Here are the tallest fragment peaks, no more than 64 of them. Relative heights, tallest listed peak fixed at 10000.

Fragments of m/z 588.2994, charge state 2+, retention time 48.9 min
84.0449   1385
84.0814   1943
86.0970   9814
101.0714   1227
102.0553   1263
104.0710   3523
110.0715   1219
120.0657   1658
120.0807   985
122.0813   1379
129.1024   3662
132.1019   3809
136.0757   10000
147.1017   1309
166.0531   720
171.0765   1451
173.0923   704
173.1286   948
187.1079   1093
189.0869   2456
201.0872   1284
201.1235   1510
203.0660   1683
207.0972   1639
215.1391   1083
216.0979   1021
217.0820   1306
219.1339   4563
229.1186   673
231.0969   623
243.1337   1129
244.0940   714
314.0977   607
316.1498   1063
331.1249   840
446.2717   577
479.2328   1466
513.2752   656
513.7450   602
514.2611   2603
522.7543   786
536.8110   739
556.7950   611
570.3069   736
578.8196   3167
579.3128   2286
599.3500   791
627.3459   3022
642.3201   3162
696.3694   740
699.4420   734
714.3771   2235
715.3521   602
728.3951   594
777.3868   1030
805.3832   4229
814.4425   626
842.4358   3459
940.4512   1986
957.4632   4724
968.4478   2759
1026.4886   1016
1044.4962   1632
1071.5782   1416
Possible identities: {"LERDISQDSL": "secure"}
PTMs: none | Precursor mass error: +1.1 ppm | Taxon: Homo sapiens
Assignments: 84.0449: imm E-H2O, 86.0970: imm L/I, 101.0714: imm Q, 102.0553: imm E, 132.1019: y1, 201.1235: y2-H2O, 215.1391: a2, 219.1339: y2, 243.1337: b2, 316.1498: y3-H2O, 331.1249: internal SQD, 479.2328: b8++, 513.7450: b9-H2O++, 514.2611: b4, 522.7543: b9++, 599.3500: a5, 627.3459: b5, 696.3694: b6-H2O, 714.3771: b6, 814.4425: a7, 842.4358: b7, 957.4632: b8, 1026.4886: b9-H2O, 1044.4962: b9

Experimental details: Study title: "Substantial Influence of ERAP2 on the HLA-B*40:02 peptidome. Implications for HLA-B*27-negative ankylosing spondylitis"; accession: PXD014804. This one is from Homo sapiens. The samples were not digested with a protease. Fragmentation: HCD; instrument: Q Exactive.